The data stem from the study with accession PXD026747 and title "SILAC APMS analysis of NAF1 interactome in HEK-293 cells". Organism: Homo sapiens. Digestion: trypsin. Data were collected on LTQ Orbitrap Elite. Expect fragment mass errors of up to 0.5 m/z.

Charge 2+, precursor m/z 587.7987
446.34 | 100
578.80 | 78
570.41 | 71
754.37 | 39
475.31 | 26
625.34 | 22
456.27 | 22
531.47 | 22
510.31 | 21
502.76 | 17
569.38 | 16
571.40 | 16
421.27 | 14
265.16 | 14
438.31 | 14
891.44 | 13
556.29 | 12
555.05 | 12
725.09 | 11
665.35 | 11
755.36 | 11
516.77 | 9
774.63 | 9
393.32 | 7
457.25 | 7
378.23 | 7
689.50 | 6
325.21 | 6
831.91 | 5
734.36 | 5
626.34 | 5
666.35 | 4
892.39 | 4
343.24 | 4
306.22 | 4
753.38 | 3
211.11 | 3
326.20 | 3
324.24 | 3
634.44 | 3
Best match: LGIHEDSQNR[+6.0201]
P(correct): 99%
Molecular formula: C41[13C]6H77N17O18; Calculated mass: 1173.5834 Da; Error: -0.5 ppm; Bond coverage: 6 of 9; Protein: Heat shock protein HSP 90-alpha (HSP90AA1, P07900); Position in protein: 447-456; Protein's organism: Homo sapiens; Measured neutral mass: 1173.583 Da; Order not fixed by the main ion series: S7-R10
Marked peaks: {"446.34": "y7^2+", "578.80": "p-H2O^2+", "754.37": "y6", "625.34": "y5", "531.47": "y9^2+", "510.31": "y4", "502.76": "y8^2+", "421.27": "b4", "891.44": "y7", "665.35": "b6", "755.36": "y6 iso1", "393.32": "a4", "734.36": "b7-H2O", "626.34": "y5 iso1", "666.35": "b6 iso1", "892.39": "y7 iso1"}